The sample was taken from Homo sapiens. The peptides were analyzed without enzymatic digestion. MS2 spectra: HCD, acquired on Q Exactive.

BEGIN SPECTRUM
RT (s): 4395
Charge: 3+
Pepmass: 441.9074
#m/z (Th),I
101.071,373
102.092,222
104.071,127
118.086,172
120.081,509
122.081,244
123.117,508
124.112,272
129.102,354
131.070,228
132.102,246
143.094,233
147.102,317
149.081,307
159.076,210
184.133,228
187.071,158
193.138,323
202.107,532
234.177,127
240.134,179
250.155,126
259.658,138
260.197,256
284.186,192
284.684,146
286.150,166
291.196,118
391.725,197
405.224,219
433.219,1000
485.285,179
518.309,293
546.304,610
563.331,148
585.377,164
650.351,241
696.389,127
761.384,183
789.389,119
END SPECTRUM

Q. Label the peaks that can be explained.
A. 132.10 y1, 260.20 y2, 650.35 y5, 286.15 b2, 433.22 b3, 546.30 b4, 789.39 b6, 761.38 y6-NH3, 405.22 a3, 518.31 a4, 101.07 imm Q, 120.08 imm F

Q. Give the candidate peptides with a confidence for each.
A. REFIQDFQKL
Confidence: 0.99

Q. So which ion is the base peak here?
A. Identity of m/z 433.219: b3 - the first 3 residues (REF), charge 1+.